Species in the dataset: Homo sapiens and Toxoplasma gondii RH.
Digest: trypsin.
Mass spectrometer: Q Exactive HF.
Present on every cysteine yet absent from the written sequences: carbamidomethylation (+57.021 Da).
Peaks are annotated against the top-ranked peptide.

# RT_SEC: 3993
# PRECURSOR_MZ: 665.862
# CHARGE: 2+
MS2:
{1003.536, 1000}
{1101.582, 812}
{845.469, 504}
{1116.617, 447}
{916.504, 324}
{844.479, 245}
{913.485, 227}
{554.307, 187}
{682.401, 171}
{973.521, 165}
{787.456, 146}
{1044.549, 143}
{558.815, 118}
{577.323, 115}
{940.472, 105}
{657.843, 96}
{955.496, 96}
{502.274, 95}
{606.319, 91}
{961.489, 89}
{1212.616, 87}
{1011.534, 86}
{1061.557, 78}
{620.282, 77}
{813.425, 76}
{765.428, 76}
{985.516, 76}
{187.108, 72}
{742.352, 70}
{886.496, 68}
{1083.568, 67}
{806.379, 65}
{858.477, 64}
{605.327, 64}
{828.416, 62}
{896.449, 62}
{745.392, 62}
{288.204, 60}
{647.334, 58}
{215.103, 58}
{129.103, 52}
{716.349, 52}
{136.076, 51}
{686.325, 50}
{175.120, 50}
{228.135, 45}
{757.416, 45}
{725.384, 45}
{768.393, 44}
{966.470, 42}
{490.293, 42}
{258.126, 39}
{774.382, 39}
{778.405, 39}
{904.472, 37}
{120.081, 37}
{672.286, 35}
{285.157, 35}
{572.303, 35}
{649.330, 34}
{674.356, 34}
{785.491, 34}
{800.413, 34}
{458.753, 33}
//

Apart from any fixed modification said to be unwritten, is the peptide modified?
Negative.

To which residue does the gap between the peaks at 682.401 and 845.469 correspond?
Between the peaks lies a gap of 163.068, matching tyrosine (Y), for which the residue mass is 163.063.

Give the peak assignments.
136.076 -> imm Y, 175.120 -> y1, 187.108 -> a2, 215.103 -> b2, 288.204 -> y2, 458.753 -> y7^2+, 502.274 -> y8^2+, 554.307 -> y4, 558.815 -> y9^2+, 649.330 -> b6, 682.401 -> y5, 845.469 -> y6, 916.504 -> y7, 985.516 -> y8-H2O, 1003.536 -> y8, 1116.617 -> y9

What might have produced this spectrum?
DVLSAYKHELR
Chance of being right: 99%
Looks chimeric with: VQGAEGPLSLETK (2+), giving 228.135 -> b2, 285.157 -> b3, 490.293 -> y4, 577.323 -> y5, 787.456 -> y7, 844.479 -> y8, 973.521 -> y9, 1101.582 -> y11